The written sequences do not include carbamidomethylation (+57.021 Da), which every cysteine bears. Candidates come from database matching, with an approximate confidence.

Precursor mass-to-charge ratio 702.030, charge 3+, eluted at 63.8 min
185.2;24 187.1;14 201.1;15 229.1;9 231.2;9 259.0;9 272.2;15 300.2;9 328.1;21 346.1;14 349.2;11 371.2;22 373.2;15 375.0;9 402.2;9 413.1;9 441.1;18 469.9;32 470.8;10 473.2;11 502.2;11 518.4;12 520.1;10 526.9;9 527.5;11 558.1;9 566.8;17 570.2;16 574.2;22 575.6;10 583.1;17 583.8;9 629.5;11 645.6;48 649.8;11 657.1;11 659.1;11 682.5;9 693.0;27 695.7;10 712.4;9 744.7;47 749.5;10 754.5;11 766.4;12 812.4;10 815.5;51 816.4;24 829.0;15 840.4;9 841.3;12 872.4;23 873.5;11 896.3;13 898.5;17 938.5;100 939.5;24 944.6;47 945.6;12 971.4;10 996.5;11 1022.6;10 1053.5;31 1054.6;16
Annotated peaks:
272.2 y2 +PR
520.1 y4 +TF
754.5 y6 +YA
841.3 y7 +S
938.5 y8 +P
469.9 y8(2+)
840.4 b8
996.5 b10 +VG
1053.5 b11 +G
527.5 b11(2+)
402.2 y3-NH3
502.2 y4-H2O
518.4 b11-H2O(2+)
812.4 a8
574.2 y5-NH3 or y11-H2O(2+)
1054.6 b11 isotope
Top hit: RQLAGGPCVGGLPSYATFPR
Probability correct: 0.99
Alternative assignments: -
Elemental formula: C93H146N28O26S
Calculated monoisotopic mass: 2103.0684 Da
Share of listed intensity explained: 29%
Cleavages seen: 8 of 19
Source protein: OTU domain-containing protein 7B (Otud7b, B2RUR8)
Organism: Mus musculus
Order not shown by the fragments: R1-C8, V9-G10, Y15-A16, T17-F18, P19-R20

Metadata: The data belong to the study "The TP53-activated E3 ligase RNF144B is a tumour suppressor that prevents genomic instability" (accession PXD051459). The sample was prepared from Mus musculus. The sample: material: oncogene-expressing (E1A, HRas G12V) mouse embryonic fibroblasts; genotype: control shRNA (Renilla); medium: DMEM with 10% FBS. Digestion: trypsin. These are HCD spectra acquired on Orbitrap Eclipse. Fragment masses are of low resolution, good to about 0.5 m/z.